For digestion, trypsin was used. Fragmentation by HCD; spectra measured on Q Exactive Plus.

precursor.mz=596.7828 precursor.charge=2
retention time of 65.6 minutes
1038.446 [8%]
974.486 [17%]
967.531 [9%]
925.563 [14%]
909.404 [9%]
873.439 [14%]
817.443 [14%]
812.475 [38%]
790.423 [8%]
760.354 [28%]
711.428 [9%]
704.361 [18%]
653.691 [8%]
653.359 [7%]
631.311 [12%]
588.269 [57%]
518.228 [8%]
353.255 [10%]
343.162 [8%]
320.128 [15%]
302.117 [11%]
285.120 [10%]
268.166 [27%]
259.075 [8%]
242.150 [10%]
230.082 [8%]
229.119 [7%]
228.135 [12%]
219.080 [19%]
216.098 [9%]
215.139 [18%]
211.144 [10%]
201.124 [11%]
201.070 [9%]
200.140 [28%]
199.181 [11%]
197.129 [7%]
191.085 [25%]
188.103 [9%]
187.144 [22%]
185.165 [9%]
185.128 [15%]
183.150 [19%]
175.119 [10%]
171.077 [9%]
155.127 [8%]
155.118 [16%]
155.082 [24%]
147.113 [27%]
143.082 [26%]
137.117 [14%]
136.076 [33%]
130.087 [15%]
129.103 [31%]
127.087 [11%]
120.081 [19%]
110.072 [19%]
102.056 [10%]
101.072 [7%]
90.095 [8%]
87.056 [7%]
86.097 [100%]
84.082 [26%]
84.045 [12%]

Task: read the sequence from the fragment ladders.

The precursor ion (m/z 596.7828, charge 2+) has a neutral mass of 1191.551 Da.

y series, read from the C-terminus, beginning at water plus a proton (19.018):
y1 185.128: +166.110 = R(+10.01)
y2 242.150: +57.022 = G
y4 518.228: +276.078 = perhaps E + M(+15.99) (order unknown)
y5 631.311: +113.083 = L/I
y6 760.354: +129.043 = E
y7 873.439: +113.085 = L/I
y8 974.486: +101.047 = T
MH+ exceeds the last y ion by 218.07, corresponding to perhaps A + M(+15.99), or M + S (order unknown)

Starting from a proton (1.007), the b series reads from the N-terminus:
b2 219.080: +218.073 = perhaps A + M(+15.99), or M + S (order unknown)
b3 320.128: +101.048 = T

Partial sequence: [gap 218.073]TLEL[gap 276.078]GR(+10). L is written for L/I.

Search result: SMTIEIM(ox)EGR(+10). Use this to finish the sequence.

SM accounts for the 218.073 gap (calc. 218.073).
M(ox)E accounts for the 276.078 gap (calc. 276.078).
Total: 1191.550 Da calculated, 1191.551 Da from the precursor.

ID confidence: almost certain
Peaks accounted for:
imm L/I: 86.097
precursor-NH3²⁺: 588.269
y6: 760.354
a2: 191.085
b2: 219.080
y8: 974.486
b3: 320.128
y1: 185.128
y7: 873.439
imm E-H2O: 84.045
y5: 631.311
b3-H2O: 302.117
imm E: 102.056
y2: 242.150
b2-H2O: 201.070
y4: 518.228